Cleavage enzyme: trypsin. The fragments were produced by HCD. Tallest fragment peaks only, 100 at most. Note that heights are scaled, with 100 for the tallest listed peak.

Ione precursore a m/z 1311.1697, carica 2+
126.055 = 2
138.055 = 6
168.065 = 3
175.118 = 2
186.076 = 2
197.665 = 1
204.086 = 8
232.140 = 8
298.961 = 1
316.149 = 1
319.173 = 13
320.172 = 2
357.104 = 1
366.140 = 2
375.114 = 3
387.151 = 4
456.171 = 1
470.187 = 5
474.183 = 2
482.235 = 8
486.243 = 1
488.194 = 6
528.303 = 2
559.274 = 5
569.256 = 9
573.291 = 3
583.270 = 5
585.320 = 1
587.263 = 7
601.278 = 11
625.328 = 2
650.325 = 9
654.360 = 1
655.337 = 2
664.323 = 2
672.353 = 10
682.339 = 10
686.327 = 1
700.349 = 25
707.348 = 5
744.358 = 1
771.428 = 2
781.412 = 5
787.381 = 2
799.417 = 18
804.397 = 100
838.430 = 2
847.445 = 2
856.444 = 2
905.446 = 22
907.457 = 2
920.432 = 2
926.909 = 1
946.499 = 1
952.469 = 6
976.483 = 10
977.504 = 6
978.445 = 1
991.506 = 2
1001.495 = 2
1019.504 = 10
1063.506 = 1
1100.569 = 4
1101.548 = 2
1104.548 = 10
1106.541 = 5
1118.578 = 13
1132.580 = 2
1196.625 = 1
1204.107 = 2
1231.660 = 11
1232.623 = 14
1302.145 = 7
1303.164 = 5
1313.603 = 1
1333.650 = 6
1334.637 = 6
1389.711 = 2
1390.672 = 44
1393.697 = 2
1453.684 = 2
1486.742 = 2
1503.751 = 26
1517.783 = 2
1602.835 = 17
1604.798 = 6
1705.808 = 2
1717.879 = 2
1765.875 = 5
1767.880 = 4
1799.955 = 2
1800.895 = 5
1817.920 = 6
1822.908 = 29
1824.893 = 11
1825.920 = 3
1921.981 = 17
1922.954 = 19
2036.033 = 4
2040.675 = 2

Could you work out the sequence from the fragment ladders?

Taking the precursor at m/z 1311.1697 with its charge of 2+, we get a neutral mass of 2620.325 Da.

y ions, from the C-terminus, starting at water plus a proton (19.018):
y1 175.118: +156.100 = R
y2 232.140: +57.022 = G
y3 319.173: +87.033 = S
y4 482.235: +163.062 = Y
y6 650.325: +168.090 = perhaps A + P (order unknown)
y7 707.348: +57.023 = G
y8 804.397: +97.049 = P
y9 905.446: +101.049 = T
y10 976.483: +71.037 = A
y11 1104.548: +128.065 = Q
y13 1333.650: +229.102 = perhaps Q + T (order unknown)
y14 1390.672: +57.022 = G
y15 1503.751: +113.079 = L/I
y16 1602.835: +99.084 = V
y18 1822.908: +220.073 = perhaps G + Y (order unknown)
y19 1921.981: +99.073 = V
End of the y ladder to MH+: 699.35 = a gap of unknown composition

From the N-terminus, the b series, with one proton (1.007) as its origin:
b? 387.151: +386.144 = a gap of unknown composition
b? 474.183: +87.032 = S
b? 587.263: +113.080 = L/I
b? 700.349: +113.086 = L/I
b? 799.417: +99.068 = V
b? 856.444: +57.027 = G
b? 1019.504: +163.060 = Y
b? 1118.578: +99.074 = V
b? 1231.660: +113.082 = L/I
b? 1389.711: +158.051 = perhaps A + S, or G + T (order unknown)
b? 1517.783: +128.072 = Q
b? 1817.920: +300.137 = perhaps H + Y, or N + W (order unknown)

Across the two ladders, b 1389.711 to the complement of y 1333.650: 101.02 = T

Result: <386.144>SLLVGYVLGTQQATPG<168.090>YSGR, incomplete where a mass is shown. Any L could be I.

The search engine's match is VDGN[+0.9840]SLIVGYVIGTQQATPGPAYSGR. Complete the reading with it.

- VDGN[+0.9840]: calculated 386.144, observed 386.144
- PA: calculated 168.090, observed 168.090
The peptide's calculated mass is 2620.313 Da.

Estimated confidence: confident
Ion assignments: y8 (804.397), y14 (1390.672), y18 (1822.908), y15 (1503.751), b7 (700.349), y9 (905.446), b8 (799.417), y19 (1921.981), y16 (1602.835), b11 (1118.578), y3 (319.173), b12 (1231.660), b10 (1019.504), y11 (1104.548), y10 (976.483), b7-H2O (682.339), a7 (672.353), b6-H2O (569.256), y6 (650.325), y4 (482.235), y2 (232.140), prec-H2O^2+ (1302.145), b6 (587.263), y13 (1333.650), b18 (1817.920), y17 (1765.875), y7 (707.348), b18-NH3 (1800.895), b8-H2O (781.412), a6 (559.274), b4 (387.151), b11-H2O (1100.569), DGN[+0.9840]S internal (375.114), b5 (474.183), b10-H2O (1001.495), a8 (771.428), b9 (856.444), y1 (175.118), y8-NH3 (787.381), b14 (1389.711), a10 (991.506), b11-NH3 (1101.548), b15 (1517.783), b9-H2O (838.430), y24^2+ (1204.107), y15-NH3 (1486.742), N[+0.9840]SL internal (316.149), b5-H2O (456.171)